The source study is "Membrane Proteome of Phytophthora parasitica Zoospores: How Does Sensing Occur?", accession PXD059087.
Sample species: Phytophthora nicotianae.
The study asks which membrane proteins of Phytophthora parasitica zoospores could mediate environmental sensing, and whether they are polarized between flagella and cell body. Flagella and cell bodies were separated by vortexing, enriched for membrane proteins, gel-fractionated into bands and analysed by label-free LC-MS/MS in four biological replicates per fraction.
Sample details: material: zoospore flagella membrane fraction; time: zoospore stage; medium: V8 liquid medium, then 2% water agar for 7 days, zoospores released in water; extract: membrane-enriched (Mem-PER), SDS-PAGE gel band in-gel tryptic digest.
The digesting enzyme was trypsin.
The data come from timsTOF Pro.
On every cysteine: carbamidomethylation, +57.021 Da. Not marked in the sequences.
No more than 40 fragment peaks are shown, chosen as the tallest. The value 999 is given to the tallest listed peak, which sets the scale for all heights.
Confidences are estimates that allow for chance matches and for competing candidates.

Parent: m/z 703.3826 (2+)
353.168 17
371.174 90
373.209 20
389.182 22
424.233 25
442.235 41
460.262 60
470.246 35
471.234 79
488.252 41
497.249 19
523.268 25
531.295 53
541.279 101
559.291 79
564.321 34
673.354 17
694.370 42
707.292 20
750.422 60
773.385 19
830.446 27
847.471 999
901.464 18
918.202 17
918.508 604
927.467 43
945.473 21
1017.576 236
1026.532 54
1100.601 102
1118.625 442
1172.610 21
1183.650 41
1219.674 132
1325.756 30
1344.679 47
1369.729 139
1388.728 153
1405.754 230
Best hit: WTTVAPSVLFQ[Deamidated]R (high, 90%)
Mods: deamidation on Q11 | Formula: C66H100N16O18 | Theoretical neutral mass: 1404.7402 Da | Precursor mass error: +7.5 ppm | Observed mass: 1404.751 Da
Ions assigned: 371.174 b3-H2O | 373.209 int(TTVA) | 389.182 b3 | 470.246 b4-H2O | 488.252 b4 | 531.295 a5 | 541.279 b5-H2O | 559.291 b5 | 564.321 y4 | 673.354 int(PSVLFQ[Deamidated]) | 694.370 precursor-H2O++ | 750.422 y6 | 830.446 y7-NH3 | 847.471 y7 | 918.508 y8 | 1017.576 y9 | 1118.625 y10 | 1219.674 y11 | 1405.754 precursor